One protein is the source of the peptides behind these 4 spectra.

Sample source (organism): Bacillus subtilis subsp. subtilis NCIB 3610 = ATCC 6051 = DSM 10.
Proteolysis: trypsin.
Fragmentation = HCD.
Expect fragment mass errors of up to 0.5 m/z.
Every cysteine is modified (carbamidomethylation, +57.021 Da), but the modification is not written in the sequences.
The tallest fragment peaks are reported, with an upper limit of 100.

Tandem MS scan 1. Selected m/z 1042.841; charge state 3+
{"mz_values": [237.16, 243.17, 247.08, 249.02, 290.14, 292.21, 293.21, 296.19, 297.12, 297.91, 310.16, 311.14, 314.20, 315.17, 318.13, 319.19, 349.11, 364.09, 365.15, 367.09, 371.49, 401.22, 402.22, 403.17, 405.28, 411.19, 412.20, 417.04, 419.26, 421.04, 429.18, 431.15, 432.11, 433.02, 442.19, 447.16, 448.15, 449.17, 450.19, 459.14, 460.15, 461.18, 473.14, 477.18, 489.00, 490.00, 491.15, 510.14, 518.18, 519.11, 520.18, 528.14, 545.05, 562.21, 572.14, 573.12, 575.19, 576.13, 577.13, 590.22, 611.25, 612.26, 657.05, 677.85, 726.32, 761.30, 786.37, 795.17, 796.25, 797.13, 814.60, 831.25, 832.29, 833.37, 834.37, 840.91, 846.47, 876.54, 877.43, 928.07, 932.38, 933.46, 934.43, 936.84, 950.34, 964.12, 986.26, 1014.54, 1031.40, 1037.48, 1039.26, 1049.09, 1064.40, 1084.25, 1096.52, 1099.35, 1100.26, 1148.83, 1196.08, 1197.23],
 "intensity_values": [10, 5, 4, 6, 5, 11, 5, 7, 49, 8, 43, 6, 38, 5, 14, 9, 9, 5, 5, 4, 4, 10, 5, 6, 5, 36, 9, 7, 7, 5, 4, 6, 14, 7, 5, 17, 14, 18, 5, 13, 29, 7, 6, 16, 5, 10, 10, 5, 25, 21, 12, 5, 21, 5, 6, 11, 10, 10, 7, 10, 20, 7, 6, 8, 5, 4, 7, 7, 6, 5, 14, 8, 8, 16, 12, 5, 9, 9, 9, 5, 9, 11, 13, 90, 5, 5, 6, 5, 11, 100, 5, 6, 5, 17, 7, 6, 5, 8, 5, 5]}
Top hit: QGQYIKLEANDDYFEGRPYLDTVTYK
ID confidence: almost certain, 99%
Peak annotations:
mz,ion
292.21,y2-H2O
297.12,b3-NH3
310.16,y2
314.20,b3
411.19,y3
412.20,y3 isotope
449.17,a4
459.14,b4-H2O
460.15,b4-NH3
461.18,b4-NH3 isotope
477.18,b4
590.22,b5
611.25,y5
612.26,y5 isotope
726.32,y6
846.47,y21+++
876.54,y14++
936.84,b16++
1031.40,b9
1084.25,y18++

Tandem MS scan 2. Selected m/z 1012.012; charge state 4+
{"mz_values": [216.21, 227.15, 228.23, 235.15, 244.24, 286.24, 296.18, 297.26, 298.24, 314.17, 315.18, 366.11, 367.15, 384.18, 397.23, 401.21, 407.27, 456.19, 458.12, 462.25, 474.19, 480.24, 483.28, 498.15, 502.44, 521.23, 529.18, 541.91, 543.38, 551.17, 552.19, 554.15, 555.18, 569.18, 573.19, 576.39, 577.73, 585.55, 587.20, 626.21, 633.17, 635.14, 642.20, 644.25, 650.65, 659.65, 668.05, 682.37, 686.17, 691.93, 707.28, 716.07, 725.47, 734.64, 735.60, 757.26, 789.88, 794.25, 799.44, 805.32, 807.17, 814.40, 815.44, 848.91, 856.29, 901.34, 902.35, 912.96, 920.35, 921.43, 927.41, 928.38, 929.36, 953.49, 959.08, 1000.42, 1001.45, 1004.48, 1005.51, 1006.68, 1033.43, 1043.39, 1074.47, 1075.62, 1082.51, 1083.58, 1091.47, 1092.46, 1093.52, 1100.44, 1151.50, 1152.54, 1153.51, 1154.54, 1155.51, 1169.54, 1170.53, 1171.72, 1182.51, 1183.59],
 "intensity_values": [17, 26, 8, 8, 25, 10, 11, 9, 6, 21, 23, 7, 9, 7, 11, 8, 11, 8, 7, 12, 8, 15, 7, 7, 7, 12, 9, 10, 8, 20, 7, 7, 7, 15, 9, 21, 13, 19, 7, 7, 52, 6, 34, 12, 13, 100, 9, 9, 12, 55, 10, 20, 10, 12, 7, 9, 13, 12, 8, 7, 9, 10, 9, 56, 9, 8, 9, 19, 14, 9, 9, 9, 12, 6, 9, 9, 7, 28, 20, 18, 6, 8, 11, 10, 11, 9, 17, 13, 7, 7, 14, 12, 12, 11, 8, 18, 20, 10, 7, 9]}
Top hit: (pyro)-QALTTALDRESIVSQVLDGDGEVAYIPESPLSWNYPK
ID confidence: almost certain, 99%
Peak annotations:
mz,ion
227.15,y2-NH3
244.24,y2
296.18,b3
397.23,b4
407.27,y3
480.24,b5-H2O
498.15,b5
521.23,y4
541.91,b10++
569.18,b6
642.20,b12++
659.65,y11++
682.37,b7
707.28,y5
794.25,y6
848.91,b16++
953.49,b9
1004.48,y8
1005.51,y8 isotope
1033.43,y18++
1074.47,y9-NH3
1082.51,b10
1083.58,b10 isotope
1091.47,y9
1092.46,y9 isotope
1151.50,b11-H2O
1169.54,b11

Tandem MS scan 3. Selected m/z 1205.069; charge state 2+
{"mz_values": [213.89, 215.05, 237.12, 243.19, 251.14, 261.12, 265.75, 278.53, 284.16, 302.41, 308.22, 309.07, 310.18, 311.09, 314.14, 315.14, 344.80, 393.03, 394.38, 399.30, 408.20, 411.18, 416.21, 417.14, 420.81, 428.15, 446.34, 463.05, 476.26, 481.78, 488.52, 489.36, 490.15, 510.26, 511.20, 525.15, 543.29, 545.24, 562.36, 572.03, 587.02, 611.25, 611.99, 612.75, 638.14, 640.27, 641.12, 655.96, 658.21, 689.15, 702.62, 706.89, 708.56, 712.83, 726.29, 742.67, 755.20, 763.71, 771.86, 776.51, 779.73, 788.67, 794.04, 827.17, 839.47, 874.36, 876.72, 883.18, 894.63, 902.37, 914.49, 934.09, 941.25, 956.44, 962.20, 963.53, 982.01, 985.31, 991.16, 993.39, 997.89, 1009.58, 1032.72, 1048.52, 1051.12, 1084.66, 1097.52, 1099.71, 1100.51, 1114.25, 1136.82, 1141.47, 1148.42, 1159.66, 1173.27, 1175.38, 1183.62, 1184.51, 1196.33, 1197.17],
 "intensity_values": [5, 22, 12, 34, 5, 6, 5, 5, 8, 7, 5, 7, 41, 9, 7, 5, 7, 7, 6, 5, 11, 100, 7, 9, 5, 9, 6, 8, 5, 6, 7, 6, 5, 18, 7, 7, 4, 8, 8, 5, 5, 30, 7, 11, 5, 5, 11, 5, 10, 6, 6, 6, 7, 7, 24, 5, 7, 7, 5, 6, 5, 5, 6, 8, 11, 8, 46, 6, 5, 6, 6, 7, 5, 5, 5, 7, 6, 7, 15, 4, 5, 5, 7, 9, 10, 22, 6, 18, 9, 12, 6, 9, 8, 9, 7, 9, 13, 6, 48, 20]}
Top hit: LEANDDYFEGRPYLDTVTYK
ID confidence: almost certain, 99%
Peak annotations:
mz,ion
215.05,a2
243.19,b2
310.18,y2
314.14,b3
411.18,y3
428.15,b4
510.26,y4
511.20,y4 isotope
525.15,b5-H2O
543.29,b5
611.25,y5
640.27,b6-H2O
641.12,b6-NH3
658.21,b6
726.29,y6
839.47,y7
876.72,y14++
1048.52,y17++
1097.52,b9
1099.71,y9
1100.51,y9 isotope
1148.42,y19++
1196.33,p-H2O++

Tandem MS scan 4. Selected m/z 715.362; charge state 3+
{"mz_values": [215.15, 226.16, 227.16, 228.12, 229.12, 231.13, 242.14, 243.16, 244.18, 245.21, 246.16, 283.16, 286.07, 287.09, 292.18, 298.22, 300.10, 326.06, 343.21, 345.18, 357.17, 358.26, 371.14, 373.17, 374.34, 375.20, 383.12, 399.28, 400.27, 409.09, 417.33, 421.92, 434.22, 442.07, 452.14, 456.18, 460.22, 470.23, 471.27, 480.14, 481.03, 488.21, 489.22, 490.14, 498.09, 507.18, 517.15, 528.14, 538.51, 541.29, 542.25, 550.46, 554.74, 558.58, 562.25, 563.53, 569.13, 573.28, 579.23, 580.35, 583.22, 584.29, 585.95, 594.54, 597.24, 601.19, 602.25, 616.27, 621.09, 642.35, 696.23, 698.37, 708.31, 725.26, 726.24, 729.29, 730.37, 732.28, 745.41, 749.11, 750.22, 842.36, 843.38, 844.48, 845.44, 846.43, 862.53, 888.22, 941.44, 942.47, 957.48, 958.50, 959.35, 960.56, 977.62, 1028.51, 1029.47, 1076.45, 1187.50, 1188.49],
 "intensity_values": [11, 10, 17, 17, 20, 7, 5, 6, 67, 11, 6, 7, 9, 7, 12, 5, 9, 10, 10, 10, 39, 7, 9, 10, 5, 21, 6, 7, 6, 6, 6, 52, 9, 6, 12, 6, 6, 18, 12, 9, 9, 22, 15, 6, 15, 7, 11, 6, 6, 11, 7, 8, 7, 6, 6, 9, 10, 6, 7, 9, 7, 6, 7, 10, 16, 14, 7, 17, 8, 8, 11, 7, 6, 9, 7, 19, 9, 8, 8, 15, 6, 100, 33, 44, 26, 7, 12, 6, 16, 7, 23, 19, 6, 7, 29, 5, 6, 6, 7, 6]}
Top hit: YKDGNFYNNALDSTAILPK
ID confidence: almost certain, 99%
Peak annotations:
mz,ion
226.16,y2-H2O
244.18,y2
292.18,b2
357.17,y3
358.26,y3 isotope
470.23,y4
541.29,y5
594.54,b10++
642.35,y6
725.26,b6
729.29,y7
730.37,y7 isotope
844.48,y8
845.44,y8 isotope
888.22,b7
957.48,y9
1028.51,y10
1187.50,b10
1188.49,b10 isotope

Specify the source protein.
Oligopeptide-binding protein AppA (appA, P42061).

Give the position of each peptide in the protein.
YKDGNFYNNALDSTAILPK (166-184), QGQYIKLEANDDYFEGRPYLDTVTYK (218-243), LEANDDYFEGRPYLDTVTYK (224-243), QALTTALDRESIVSQVLDGDGEVAYIPESPLSWNYPK (308-344).

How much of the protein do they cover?
15%, that is 82 of 543 residues.